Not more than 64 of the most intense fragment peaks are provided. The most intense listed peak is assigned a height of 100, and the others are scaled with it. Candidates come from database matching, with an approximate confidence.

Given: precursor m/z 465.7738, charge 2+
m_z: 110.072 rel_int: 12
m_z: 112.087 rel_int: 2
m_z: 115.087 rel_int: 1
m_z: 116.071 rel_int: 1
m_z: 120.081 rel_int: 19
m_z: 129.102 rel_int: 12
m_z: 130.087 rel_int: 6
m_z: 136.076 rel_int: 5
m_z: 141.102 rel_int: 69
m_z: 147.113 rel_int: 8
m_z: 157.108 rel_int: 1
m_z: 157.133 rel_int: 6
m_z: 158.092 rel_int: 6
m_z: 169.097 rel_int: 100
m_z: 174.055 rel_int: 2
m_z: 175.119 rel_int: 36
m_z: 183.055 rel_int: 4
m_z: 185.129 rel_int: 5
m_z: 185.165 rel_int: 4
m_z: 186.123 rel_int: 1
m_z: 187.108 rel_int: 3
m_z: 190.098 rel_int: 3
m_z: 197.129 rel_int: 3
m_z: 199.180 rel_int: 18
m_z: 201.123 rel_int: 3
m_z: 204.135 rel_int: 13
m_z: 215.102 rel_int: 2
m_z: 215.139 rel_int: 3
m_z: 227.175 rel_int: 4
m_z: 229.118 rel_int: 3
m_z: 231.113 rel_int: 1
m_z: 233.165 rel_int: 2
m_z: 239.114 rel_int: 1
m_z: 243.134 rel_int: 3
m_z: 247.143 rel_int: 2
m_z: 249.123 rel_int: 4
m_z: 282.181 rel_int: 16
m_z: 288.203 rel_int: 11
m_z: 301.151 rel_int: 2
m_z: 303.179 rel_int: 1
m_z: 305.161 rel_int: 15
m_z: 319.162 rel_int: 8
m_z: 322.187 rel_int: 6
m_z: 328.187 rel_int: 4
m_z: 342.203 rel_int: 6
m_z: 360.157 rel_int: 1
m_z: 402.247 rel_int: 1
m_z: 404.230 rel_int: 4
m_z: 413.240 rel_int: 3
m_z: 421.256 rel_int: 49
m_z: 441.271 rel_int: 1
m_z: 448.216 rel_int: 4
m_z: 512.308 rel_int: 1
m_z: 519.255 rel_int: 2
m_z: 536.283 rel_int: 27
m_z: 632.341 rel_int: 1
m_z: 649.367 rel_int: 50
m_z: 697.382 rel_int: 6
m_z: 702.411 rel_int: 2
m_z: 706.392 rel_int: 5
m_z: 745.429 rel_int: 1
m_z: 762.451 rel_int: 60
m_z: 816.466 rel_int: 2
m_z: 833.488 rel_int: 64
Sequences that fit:
1) PAILDVFR | 0.50
2) PALLDVFR | 0.50
Precursor neutral mass: 929.533 Da
Peak identities for the first candidate:
m/z 175.119: y1
m/z 322.187: y2
m/z 421.256: y3
m/z 536.283: y4
m/z 649.367: y5
m/z 762.451: y6
m/z 833.488: y7
m/z 169.097: b2
m/z 282.181: b3
m/z 157.108: y1-H2O
m/z 158.092: y1-NH3
m/z 305.161: y2-NH3
m/z 404.230: y3-NH3
m/z 519.255: y4-NH3
m/z 632.341: y5-NH3
m/z 745.429: y6-NH3
m/z 816.466: y7-NH3
m/z 141.102: a2
m/z 157.133: int AI-CO
m/z 185.129: int AI
m/z 187.108: int DV-CO
m/z 199.180: int IL-CO
m/z 201.123: int LD-CO
m/z 215.102: int DV
m/z 227.175: int IL
m/z 229.118: int LD
m/z 247.143: int VF
m/z 328.187: int LDV
m/z 342.203: int ILD
m/z 413.240: int AILD
m/z 441.271: int ILDV
m/z 112.087: Imm-R-NH3
m/z 120.081: Imm-F

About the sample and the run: The study's record names Spodoptera frugiperda and Trichoplusia ni. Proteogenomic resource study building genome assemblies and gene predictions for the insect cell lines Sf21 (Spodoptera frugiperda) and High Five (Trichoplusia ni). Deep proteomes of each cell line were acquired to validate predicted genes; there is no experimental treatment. Digested with trypsin. Charge deconvolution was applied to those fragments whose charge was readable.